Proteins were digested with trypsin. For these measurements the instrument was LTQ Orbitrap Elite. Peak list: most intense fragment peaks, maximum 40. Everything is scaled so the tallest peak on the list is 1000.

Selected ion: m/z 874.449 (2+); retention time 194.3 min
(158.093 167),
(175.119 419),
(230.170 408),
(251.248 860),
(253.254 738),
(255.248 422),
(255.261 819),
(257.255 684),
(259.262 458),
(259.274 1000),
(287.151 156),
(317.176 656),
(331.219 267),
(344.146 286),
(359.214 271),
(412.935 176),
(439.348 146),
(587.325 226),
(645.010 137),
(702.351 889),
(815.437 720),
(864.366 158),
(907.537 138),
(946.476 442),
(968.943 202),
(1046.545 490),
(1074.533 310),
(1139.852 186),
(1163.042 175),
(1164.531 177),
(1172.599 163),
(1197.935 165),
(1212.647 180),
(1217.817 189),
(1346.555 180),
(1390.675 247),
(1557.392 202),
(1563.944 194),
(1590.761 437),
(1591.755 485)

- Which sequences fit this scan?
  [TMT6plex]-EIDDLMQWIAER
P(correct): 0.99
Other contenders: nothing close

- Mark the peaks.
  y1-NH3 (158.09), y1 (175.12), intact tag (230.17), a1 (331.22), int IDD (344.15), b1 (359.21), b3 (587.33), b4 (702.35), b5 (815.44), b6 (946.48), y8 (1046.55), b7 (1074.53)

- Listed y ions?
  y1 and y8.

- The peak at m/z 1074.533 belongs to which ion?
  m/z 1074.533 is assigned as b7, that is, the first 7 residues (EIDDLMQ), charge 1+.